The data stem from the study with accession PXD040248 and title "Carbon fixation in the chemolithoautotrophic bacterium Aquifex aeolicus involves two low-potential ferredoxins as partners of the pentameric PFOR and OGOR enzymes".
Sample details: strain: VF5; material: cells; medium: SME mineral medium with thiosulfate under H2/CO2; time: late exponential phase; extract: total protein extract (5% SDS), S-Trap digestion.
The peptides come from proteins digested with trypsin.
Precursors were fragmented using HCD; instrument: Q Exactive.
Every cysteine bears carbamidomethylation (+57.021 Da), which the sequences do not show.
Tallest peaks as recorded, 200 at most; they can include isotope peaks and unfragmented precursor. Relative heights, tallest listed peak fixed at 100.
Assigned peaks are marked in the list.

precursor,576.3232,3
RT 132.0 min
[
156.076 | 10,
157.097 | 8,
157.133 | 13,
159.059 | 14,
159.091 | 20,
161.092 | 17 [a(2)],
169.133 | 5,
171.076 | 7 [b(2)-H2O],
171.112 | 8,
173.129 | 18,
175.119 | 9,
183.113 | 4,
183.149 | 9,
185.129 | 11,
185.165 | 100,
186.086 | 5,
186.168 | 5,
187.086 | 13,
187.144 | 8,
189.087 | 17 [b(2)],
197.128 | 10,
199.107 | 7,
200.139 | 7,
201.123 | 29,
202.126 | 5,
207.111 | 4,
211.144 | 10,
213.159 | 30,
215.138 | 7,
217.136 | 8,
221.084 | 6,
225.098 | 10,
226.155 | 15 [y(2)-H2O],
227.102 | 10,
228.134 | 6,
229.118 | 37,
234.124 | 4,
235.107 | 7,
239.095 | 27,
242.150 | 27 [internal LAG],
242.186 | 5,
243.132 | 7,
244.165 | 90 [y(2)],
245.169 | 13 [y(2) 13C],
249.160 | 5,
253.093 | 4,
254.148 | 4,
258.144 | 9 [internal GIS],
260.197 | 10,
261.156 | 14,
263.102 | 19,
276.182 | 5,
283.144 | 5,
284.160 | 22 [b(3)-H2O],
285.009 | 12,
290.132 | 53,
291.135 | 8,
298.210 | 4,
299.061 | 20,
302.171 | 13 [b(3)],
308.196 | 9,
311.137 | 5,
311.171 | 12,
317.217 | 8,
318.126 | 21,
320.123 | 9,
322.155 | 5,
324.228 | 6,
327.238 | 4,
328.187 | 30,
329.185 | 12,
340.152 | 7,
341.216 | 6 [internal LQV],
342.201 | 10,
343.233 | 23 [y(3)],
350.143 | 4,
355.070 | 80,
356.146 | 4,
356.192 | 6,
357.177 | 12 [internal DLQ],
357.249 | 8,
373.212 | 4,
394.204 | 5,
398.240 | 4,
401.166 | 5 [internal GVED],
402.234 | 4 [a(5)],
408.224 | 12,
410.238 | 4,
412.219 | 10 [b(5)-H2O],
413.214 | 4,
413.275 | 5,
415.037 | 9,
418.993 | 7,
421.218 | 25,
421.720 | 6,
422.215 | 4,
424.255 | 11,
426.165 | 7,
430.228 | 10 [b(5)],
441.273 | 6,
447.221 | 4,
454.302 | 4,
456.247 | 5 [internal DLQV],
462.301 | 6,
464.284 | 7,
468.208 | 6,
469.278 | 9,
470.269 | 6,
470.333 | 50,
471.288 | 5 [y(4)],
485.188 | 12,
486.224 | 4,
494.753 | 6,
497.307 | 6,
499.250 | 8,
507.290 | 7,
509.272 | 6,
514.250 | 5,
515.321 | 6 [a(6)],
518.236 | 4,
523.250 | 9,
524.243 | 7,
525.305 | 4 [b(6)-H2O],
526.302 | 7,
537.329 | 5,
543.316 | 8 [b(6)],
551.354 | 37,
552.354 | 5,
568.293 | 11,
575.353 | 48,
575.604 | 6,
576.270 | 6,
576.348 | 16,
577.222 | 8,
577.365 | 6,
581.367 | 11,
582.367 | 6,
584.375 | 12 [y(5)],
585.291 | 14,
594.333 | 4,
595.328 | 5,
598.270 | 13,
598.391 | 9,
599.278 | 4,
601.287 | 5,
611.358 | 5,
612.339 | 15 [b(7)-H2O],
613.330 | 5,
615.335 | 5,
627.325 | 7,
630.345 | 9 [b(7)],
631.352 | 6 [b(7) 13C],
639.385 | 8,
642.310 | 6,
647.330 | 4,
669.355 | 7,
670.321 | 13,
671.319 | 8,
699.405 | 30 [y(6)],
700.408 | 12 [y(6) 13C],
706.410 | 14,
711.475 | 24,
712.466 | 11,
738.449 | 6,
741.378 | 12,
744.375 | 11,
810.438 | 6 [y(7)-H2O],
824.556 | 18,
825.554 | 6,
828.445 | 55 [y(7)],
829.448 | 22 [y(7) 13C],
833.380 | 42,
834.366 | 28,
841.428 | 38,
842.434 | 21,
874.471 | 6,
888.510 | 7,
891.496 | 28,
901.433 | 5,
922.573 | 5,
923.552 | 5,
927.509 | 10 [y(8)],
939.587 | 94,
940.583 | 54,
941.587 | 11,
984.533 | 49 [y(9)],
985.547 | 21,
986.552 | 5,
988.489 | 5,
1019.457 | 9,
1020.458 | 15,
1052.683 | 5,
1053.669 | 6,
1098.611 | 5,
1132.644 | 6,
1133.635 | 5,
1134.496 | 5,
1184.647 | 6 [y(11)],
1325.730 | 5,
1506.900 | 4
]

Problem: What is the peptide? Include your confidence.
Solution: STLAGISIGVEDLQVPK
Estimated confidence: high
Probable second peptide in the scan: VIDLLQPIIK, 2+, precursor 576.37. Ions: b(2) 213.159, y(2) 260.197, b(3) 328.187, b(4) 441.273, y(4) 470.333, y(5) 598.391, y(6) 711.475, y(7) 824.556, y(8) 939.587